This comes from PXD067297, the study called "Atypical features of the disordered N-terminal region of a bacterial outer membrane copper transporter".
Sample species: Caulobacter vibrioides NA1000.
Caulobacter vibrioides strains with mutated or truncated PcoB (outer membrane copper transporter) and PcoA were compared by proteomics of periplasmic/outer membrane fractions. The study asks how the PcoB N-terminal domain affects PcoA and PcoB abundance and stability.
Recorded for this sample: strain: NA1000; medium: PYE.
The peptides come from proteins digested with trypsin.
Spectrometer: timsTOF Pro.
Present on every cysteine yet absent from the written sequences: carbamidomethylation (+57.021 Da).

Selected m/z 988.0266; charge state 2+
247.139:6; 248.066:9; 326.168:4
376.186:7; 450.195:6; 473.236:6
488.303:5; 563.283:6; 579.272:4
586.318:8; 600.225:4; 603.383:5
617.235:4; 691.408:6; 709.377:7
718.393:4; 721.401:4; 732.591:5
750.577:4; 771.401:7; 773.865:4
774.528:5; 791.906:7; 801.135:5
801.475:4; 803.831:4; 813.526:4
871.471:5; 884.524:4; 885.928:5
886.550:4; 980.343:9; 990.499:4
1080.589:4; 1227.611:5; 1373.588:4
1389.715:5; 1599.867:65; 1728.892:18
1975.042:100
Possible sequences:
- FVEPLGAGLTGQDTTDIIK (90%)
Chemical formula: C88H143N21O30
Theoretical neutral mass: 1974.0310 Da
Mass error: +3.9 ppm
Bonds covered: 7 of 18
From protein: Ribosome-binding factor A (rbfA, B8GWZ3)
Taxon: Caulobacter vibrioides
Neutral mass: 1974.039 Da
Peptide ends: one end was not made by the enzyme
Ion assignments: 247.139 is b2, 326.168 is internal-VEP, 376.186 is b3, 473.236 is b4, 488.303 is y4, 586.318 is b5, 771.401 is b8, 791.906 is y16-NH3 2+, 990.499 is y9, 1389.715 is y14, 1599.867 is y16, 1728.892 is y17